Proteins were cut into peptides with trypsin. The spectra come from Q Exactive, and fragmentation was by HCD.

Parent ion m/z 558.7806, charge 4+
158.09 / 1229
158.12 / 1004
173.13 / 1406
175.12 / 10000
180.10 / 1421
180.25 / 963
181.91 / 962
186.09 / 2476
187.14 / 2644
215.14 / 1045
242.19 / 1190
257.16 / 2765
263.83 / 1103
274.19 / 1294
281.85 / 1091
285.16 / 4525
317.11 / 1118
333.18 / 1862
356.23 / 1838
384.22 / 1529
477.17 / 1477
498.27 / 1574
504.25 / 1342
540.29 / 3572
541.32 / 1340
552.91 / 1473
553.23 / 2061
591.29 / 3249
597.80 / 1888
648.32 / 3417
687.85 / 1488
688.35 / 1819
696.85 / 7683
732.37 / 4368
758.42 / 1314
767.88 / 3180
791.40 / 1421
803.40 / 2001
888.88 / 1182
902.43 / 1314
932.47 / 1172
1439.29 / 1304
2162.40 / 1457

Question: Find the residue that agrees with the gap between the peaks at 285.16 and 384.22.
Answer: Between the peaks lies a gap of 99.06, matching valine (V), for which the residue mass is 99.07.

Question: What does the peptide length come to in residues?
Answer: It has 20 residues.

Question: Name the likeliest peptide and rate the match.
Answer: LNGVNEAAAPTDEEKAQYRR [confident]

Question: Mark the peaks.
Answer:
| m/z | ion |
|---|---|
| 175.12 | y1+ |
| 540.29 | y8++ |
| 597.80 | y9++ |
| 648.32 | y10++ |
| 696.85 | y11++ |
| 732.37 | y12++ |
| 767.88 | y13++ |
| 803.40 | y14++ |
| 285.16 | b3+ |
| 384.22 | b4+ |
| 498.27 | b5+ |
| 158.09 | y1-NH3+ |
| 687.85 | y11-H2O++ |
| 257.16 | a3+ |
| 356.23 | a4+ |
| 688.35 | y11-H2O++ iso1 |

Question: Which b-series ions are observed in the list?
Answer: b3, b4 and b5.